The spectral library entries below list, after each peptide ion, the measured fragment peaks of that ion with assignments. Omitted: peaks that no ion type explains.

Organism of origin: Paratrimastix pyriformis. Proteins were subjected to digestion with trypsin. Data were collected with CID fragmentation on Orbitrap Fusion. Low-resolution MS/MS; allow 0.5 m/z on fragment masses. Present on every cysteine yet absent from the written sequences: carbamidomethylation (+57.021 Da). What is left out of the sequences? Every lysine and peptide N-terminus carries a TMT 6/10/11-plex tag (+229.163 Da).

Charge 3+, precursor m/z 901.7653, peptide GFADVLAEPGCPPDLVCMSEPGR
287.15 2 b1+
329.25 15 y3+
458.16 2 y4+
545.16 3 y5+
620.26 5 b4+
673.95 9 b11++
679.54 47 y12++
719.39 8 b5+
720.50 3 b5+ M+1
759.37 4 y13++
832.45 11 b6+
833.41 7 b6+ M+1
836.63 100 y15++
936.60 4 y17++
1032.56 61 b8+
1346.80 18 b11+
1347.82 14 b11+ M+1
1357.71 14 y12+
1358.72 14 y12+ M+1
1671.72 5 y15+
1672.70 3 y15+ M+1
Match confidence: 0.99

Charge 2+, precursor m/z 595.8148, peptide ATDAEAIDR
175.24 20 y1+
273.27 12 a1+
474.22 42 y4+
517.27 100 b3+
518.15 11 b3+ M+1
586.86 42 parent-H2O++
588.28 10 b4+
674.39 97 y6+
689.37 9 a5+
717.33 46 b5+
788.59 42 b6+
890.42 16 y8+
901.38 10 b7+
1016.64 68 b8+
Match confidence: 0.99